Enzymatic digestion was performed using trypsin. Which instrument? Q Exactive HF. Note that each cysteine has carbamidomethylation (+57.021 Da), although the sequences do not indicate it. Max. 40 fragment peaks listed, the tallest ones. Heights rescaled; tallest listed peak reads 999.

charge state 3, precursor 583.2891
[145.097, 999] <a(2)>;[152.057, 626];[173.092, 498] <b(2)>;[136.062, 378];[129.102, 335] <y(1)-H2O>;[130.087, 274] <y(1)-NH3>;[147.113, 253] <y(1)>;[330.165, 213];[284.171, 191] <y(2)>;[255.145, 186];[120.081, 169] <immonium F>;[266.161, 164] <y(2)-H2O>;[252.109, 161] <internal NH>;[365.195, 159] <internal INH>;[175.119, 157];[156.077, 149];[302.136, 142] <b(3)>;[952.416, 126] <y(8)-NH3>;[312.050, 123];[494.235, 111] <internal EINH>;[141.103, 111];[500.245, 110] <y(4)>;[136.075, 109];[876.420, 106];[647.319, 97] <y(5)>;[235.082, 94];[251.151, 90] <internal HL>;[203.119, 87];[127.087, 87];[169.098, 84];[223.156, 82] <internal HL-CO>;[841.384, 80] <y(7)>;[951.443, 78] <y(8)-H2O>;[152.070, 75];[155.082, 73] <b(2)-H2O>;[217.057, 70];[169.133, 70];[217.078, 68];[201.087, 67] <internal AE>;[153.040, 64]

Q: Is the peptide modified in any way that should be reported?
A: No, there is none to report.

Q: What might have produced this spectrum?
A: TAEINHLQGHFSEHK (prob. 99%)

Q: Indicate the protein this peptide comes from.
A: Small ribosomal subunit protein uS15 (rpsO, B4F2C2, Proteus mirabilis), residues 33 to 47.

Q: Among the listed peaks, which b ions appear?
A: b2 and b3.

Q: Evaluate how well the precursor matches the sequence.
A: With a calculated m/z of 583.2885, the error comes to +1.0 ppm.

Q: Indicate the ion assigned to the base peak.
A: The m/z 145.097 peak is a(2), meaning the first 2 residues (TA), charge 1+, minus CO.